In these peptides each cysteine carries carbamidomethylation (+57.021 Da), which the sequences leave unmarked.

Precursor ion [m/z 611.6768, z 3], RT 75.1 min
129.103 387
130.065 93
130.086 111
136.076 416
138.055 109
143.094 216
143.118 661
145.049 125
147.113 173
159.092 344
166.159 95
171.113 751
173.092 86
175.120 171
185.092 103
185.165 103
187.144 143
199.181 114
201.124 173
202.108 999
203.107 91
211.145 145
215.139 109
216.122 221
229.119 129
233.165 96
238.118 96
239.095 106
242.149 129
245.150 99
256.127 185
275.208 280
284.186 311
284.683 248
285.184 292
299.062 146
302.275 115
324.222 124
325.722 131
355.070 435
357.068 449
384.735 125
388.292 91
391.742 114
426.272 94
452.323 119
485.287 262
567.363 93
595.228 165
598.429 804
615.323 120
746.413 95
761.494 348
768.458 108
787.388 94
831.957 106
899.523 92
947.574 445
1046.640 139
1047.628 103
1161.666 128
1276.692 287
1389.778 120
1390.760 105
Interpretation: VAATTLDDVWYPLIKK [almost certain, 99%]
Modifications: none
Chemical formula: C87H137N19O24
Calculated mass: 1832.0084 Da
Precursor mass error: +0.1 ppm
Bond coverage: 12 of 15
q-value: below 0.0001
From protein: E3 UFM1-protein ligase 1-like N-terminal domain-containing protein (Esi_0098_0081, D7G9I2)
Position in protein: 927-942
Species: Ectocarpus siliculosus
Peaks accounted for: y5 = 598.429; b2 = 171.113; a2 = 143.118; y7 = 947.574; immonium Y = 136.076; y1-18 = 129.103; y6 = 761.494; immonium W = 159.092; y10 = 1276.692; y2 = 275.208; internal-LD-28 = 201.124; y1 = 147.113; internal-PL = 211.145; internal-TL-28 = 187.144; y8 = 1046.640; b3 = 242.149; internal-LD = 229.119; y9 = 1161.666; y11 = 1389.778; internal-PLIK = 452.323; y1-17 = 130.086; internal-TL = 215.139; y14(2+) = 831.957; b8 = 787.388; y3 = 388.292; internal-AT = 173.092

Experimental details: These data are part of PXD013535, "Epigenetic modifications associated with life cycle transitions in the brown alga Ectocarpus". Organism: Ectocarpus siliculosus. Sample details: strain: Ec32; material: histones from isolated nuclei; extract: acid-extracted histones, SDS-PAGE gel band, protease digest. Enzyme used for proteolysis: trypsin. Acquired on Q Exactive HF-X with HCD.